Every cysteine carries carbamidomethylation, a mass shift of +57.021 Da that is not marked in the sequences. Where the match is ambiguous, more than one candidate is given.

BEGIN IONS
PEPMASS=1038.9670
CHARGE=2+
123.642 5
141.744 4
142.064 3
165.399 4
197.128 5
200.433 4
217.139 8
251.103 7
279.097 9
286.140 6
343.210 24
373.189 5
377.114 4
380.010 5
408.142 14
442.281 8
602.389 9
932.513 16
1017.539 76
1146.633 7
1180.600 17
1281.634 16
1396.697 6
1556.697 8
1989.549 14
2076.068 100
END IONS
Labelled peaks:
- 197.128: internal VP
- 251.103: a_2
- 279.097: b_2
- 343.210: y_3
- 377.114: internal CDT
- 408.142: b_3
- 442.281: y_4
- 1017.539: y_9
- 1180.600: y_10
- 1281.634: y_11
- 1396.697: y_12
- 1556.697: y_13
Candidates, best first:
  DYELCDTYPSEVYVPAR: 99%
PTMs: only the fixed ones; Precursor error: +2.3 ppm; Intensity explained: 51%; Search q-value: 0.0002

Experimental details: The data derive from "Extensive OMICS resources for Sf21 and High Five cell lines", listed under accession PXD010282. Species in the dataset: Spodoptera frugiperda and Trichoplusia ni. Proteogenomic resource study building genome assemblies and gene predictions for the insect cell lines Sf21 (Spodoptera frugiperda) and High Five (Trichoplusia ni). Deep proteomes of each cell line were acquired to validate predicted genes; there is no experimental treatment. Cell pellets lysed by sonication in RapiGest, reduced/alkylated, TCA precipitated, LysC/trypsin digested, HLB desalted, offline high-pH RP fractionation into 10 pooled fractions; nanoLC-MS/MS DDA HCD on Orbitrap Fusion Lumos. Recorded for this sample: strain: High Five; material: cells; extract: tryptic peptides, high pH reversed-phase prefractionated; method: MaxQuant Andromeda peak list, HCD FTMS. The peptides result from digestion with trypsin. Fragment peaks have been charge-reduced to 1+ wherever their charge could be determined.